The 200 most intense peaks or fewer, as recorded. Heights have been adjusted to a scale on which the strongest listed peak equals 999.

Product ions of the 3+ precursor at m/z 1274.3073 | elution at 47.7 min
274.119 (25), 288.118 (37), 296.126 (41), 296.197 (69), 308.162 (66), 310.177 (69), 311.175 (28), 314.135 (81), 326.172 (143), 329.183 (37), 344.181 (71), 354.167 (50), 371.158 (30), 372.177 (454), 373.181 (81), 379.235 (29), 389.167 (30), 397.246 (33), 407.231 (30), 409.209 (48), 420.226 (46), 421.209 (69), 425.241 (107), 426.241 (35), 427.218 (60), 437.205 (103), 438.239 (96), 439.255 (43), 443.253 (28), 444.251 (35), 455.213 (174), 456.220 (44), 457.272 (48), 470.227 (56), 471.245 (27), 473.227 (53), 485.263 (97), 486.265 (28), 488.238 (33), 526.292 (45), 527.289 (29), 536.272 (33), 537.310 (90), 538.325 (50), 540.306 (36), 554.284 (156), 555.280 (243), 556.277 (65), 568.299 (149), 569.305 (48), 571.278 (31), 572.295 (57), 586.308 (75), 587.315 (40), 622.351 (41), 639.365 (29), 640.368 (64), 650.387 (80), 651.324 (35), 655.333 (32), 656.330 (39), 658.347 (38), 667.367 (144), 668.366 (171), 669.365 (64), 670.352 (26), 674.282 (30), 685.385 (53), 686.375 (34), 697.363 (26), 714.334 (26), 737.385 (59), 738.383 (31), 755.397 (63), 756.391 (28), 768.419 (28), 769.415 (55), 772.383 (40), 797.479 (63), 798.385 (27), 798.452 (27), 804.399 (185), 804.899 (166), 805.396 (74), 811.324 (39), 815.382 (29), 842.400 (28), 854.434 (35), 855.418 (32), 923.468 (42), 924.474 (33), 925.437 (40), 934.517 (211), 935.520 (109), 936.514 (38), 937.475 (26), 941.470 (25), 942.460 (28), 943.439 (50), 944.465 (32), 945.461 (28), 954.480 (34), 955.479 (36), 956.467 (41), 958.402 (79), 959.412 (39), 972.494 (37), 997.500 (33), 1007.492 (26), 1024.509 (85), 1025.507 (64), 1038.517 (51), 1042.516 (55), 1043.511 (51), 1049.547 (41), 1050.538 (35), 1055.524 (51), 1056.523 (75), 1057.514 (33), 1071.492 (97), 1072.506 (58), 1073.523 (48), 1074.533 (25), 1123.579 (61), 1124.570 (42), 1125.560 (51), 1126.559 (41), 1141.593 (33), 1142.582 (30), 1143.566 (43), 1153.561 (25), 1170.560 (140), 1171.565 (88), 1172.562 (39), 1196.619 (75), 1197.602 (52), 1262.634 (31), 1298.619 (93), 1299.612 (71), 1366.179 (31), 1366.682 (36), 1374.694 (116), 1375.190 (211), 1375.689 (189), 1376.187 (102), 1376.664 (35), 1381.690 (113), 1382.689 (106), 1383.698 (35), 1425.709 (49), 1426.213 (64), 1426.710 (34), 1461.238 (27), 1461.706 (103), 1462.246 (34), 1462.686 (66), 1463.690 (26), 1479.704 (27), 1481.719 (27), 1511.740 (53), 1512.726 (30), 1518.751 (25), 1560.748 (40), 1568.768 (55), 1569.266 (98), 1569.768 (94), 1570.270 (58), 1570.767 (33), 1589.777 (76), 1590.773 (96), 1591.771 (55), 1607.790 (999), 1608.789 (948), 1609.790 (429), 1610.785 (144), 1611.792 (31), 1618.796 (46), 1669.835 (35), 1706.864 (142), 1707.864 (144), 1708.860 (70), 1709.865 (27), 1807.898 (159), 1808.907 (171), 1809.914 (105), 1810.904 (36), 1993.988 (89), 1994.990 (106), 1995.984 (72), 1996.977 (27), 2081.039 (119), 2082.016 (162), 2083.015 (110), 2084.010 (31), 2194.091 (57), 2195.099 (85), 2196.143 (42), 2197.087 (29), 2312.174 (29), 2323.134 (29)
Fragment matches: 274.119 internal-SW; 288.118 internal-TDA; 296.126 internal-PES-H2O; 308.162 internal-VPE-H2O; 310.177 y2+; 311.175 internal-SLQ-H2O; 314.135 internal-PES; 326.172 internal-VPE; 329.183 internal-SLQ; 344.181 a3+; 354.167 b3-H2O+; 372.177 b3+; 373.181 b3+ M+1; 389.167 internal-TDAT; 420.226 y3-H2O+; 421.209 y3-NH3+; 427.218 internal-PESL; 438.239 y3+; 443.253 internal-ELTV; 473.227 internal-EELT; 485.263 b4+; 486.265 b4+ M+1; 537.310 y4+; 555.280 internal-PESLQ; 568.299 b5-H2O+; 569.305 b5-H2O+ M+1; 586.308 b5+; 587.315 b5+ M+1; 650.387 y5+; 667.367 b6-H2O+; 668.366 internal-PESLQL; 669.365 internal-PESLQL M+1; 674.282 internal-PEGQFD; 685.385 b6+; 768.419 b7-H2O+; 804.399 y13++; 804.899 y13++ M+1; 805.396 y13++ M+2; 934.517 y7+; 935.520 y7+ M+1; 954.480 b9-H2O+; 955.479 b9-H2O+ M+1; 972.494 b9+; 997.500 y16++; 1049.547 y8+; 1055.524 b10-H2O+; 1073.523 b10+; 1074.533 b10+ M+1; 1196.619 y9+; 1366.179 y23-NH3++; 1366.682 y23-NH3++ M+1; 1374.694 y23++; 1375.190 y23++ M+1; 1375.689 y23++ M+2; 1376.187 y23++ M+3; 1381.690 y11+; 1382.689 y11+ M+1; 1383.698 y11+ M+2; 1481.719 b14-H2O+; 1568.768 y27++; 1569.266 y27++ M+1; 1569.768 y27++ M+2; 1570.270 y27++ M+3; 1589.777 y13-H2O+; 1590.773 y13-NH3+; 1591.771 y13-NH3+ M+1; 1607.790 y13+; 1608.789 y13+ M+1; 1609.790 y13+ M+2; 1610.785 y13+ M+3; 1706.864 y14+; 1707.864 y14+ M+1; 1708.860 y14+ M+2; 1709.865 y14+ M+3; 1807.898 y15+; 1808.907 y15+ M+1; 1809.914 y15+ M+2; 1810.904 y15+ M+3; 1993.988 y16+; 1994.990 y16+ M+1; 1995.984 y16+ M+2; 1996.977 y16+ M+3; 2081.039 y17+; 2194.091 y18+; 2195.099 y18+ M+1; 2196.143 b20-H2O+; 2197.087 b20-NH3+
Best hit: LEELTVTDATPESLQLSWTVPEGQFDHFLVQYK
Est. probability: 0.99
PTMs: none | Calculated mass: 3819.8883 Da | Mass error: +3.1 ppm | Backbone bonds with an ion: 20 of 32 | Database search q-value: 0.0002

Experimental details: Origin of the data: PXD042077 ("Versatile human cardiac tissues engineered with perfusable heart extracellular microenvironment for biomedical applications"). The specimen is from Sus scrofa domesticus. Experimental condition: material: decellularized heart extracellular matrix hydrogel. Peptides were generated by digestion with trypsin. Fragmentation was carried out by HCD, with Q Exactive HF as the instrument.